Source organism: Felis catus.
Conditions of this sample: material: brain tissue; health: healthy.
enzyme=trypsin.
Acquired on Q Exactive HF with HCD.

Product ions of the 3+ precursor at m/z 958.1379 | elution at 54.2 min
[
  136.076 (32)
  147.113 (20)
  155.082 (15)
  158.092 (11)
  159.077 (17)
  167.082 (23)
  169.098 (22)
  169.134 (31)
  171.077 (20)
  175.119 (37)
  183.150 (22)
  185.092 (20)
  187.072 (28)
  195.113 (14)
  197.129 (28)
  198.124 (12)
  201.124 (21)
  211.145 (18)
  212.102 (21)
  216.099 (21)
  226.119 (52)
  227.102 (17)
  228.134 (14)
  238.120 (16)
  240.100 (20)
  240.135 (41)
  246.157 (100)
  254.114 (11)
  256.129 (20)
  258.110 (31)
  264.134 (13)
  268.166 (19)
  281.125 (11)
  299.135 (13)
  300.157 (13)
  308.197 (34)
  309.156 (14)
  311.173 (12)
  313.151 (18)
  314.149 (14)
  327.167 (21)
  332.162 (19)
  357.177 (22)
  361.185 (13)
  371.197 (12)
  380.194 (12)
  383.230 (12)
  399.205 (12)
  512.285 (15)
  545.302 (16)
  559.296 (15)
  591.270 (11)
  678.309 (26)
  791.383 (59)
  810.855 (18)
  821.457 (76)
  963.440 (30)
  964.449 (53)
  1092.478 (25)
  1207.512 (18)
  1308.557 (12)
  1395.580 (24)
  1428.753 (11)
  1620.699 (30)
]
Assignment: GELSPSFLNPPLPQSTDEGDLSTEDAR
Probability correct: 0.99
Modified residues: none | Calculated mass: 2871.3410 Da | Precursor error: +17.7 ppm | Explained intensity: 42% | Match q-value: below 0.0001 | Protein match: Microtubule associated protein 1A (MAP1A, A0ABI7Z5R3) | Residues: 2677-2703 | Taxon: Felis catus | Measured neutral mass: 2871.392 Da | Order not fixed by the main ion series: G1-E2, S4-N9, P10-L12, P13-Q14, G19-D20, T23-E24
Peak identities:
158.092  y1-NH3
159.077  a2
175.119  y1
187.072  b2
246.157  y2
300.157  b3
308.197  internal PPL
309.156  internal NPP
313.151  internal PQS
314.149  internal PSF-H2O
332.162  internal PSF
361.185  y3
591.270  y5
678.309  y6
791.383  y7
810.855  y15++
963.440  y9
964.449  y18++
1092.478  y10
1207.512  y11
1308.557  y12
1395.580  y13
1620.699  y15